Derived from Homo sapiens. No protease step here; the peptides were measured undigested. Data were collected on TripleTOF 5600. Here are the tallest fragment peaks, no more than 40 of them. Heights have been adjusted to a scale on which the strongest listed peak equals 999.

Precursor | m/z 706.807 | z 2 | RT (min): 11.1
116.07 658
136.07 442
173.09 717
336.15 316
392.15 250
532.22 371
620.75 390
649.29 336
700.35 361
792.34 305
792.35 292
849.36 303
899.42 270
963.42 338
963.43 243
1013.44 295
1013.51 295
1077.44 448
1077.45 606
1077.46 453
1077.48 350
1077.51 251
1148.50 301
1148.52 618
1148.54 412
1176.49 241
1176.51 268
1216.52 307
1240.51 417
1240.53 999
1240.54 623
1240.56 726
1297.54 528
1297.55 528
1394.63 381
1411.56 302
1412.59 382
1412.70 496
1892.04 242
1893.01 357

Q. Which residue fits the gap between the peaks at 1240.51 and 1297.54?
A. The spacing comes out at 57.03. That corresponds to glycine (G), residue mass 57.02.

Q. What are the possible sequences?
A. RNM[+15.9949]GGPYGGGNYGP - very high

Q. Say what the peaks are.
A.
imm(Y)	136.07
y2	173.09
y3	336.15
GGNY internal	392.15
b5	532.22
b12(2+)	620.75
b7	792.35
b8	849.36
b10	963.42
b11	1077.45
b12-CH4SO	1176.51
b12	1240.51
b13	1297.54
parent	1412.59